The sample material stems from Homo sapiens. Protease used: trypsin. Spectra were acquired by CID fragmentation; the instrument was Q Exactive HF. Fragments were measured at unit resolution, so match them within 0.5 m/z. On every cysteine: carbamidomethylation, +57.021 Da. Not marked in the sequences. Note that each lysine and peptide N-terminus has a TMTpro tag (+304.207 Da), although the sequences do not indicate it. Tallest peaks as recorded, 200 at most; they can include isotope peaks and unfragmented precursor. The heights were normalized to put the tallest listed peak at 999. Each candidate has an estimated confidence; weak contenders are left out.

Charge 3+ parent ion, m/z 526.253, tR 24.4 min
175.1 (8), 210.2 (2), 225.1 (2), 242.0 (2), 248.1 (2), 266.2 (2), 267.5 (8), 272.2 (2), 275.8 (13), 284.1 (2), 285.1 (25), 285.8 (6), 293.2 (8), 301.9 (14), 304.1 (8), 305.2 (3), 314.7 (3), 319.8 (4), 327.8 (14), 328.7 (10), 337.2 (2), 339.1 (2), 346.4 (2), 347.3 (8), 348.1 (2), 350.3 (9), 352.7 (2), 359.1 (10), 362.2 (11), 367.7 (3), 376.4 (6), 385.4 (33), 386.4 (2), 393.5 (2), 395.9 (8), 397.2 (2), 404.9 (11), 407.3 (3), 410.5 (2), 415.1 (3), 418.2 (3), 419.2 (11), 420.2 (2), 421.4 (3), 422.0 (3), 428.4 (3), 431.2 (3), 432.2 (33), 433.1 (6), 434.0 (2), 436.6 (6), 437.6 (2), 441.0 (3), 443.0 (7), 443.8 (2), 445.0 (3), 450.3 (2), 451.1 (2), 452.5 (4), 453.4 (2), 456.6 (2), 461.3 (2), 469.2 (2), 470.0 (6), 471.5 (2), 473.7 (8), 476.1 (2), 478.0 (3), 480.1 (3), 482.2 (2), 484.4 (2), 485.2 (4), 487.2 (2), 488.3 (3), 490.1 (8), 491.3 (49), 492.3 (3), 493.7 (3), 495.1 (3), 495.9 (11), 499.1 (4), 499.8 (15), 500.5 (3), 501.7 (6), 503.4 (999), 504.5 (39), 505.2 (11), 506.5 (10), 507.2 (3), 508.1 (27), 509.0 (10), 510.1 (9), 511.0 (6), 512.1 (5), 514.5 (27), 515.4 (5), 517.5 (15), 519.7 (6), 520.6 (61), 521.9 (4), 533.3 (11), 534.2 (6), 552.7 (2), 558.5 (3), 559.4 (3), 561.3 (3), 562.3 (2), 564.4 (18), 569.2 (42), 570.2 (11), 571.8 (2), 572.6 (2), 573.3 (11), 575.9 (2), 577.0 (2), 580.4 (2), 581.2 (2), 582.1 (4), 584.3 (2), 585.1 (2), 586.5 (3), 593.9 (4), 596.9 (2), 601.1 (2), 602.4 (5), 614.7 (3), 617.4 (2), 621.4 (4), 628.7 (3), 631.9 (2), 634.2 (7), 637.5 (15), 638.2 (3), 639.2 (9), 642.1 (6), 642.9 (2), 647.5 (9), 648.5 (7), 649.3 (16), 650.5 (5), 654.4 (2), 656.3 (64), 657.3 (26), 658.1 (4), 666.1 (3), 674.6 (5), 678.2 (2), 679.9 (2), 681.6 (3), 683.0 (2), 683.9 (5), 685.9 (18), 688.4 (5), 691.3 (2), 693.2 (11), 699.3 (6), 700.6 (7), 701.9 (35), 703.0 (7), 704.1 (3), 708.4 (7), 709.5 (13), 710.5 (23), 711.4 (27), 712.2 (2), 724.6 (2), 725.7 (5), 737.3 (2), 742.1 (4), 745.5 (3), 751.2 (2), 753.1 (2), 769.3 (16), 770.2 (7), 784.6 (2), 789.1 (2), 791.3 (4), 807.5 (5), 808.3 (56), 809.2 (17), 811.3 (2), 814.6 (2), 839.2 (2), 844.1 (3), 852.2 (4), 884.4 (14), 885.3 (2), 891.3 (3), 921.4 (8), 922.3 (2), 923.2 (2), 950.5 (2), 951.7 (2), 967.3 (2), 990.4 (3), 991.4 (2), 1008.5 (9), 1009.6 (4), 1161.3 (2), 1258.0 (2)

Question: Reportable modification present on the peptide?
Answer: Negative.

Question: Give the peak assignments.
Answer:
- y_4²⁺, 285.1
- y_6²⁺, 385.4
- y_3, 432.2
- y_3 isotope, 433.1
- y_4, 569.2
- y_4 isotope, 570.2
- y_5, 656.3
- y_5 isotope, 657.3
- b_10²⁺, 701.9
- b_5, 808.3
- b_5 isotope, 809.2

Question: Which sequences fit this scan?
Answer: GGNCDLSHQER
Confidence in the match: 0.99

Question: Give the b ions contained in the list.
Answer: b5 and b10.

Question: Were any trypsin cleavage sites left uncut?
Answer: No site was missed.